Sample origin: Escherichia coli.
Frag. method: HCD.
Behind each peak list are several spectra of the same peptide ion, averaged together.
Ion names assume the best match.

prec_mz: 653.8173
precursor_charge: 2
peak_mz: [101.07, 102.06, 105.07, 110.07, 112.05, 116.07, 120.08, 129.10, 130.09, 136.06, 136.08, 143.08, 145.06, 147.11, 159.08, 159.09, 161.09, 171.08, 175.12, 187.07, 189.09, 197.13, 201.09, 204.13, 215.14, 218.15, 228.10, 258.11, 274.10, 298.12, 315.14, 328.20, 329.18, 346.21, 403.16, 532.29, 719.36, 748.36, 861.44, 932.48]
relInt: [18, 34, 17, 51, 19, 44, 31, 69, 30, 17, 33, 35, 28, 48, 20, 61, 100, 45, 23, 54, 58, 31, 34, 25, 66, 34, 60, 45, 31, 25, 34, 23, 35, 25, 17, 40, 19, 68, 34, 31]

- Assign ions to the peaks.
  147.11 y1; 218.15 y2; 346.21 y3; 532.29 y4; 748.36 y6; 861.44 y7; 932.48 y8; 189.09 b2; 129.10 y1-H2O; 130.09 y1-NH3; 328.20 y3-H2O; 329.18 y3-NH3; 171.08 b2-H2O; 228.10 b3-H2O; 161.09 a2; 145.06 internal-SG; 159.08 internal-GE-CO; 187.07 internal-GE; 201.09 internal-EA; 258.11 internal-GEA; 274.10 internal-SGE; 315.14 internal-WQ; 403.16 internal-SEW; 101.07 imm(Q); 102.06 imm(E); 159.09 imm(W)

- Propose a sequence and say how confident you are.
  * TSGEALSEWQAK	0.99

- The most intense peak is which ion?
  m/z 161.09 is assigned as a2, that is, the first 2 residues (TS), charge 1+, minus CO.

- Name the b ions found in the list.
  b2.

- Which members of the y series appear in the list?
  y1, y2, y3, y4, y6, y7 and y8.

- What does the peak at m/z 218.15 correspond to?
  Assignment for m/z 218.15: y2, i.e. the last 2 residues (AK), charge 1+.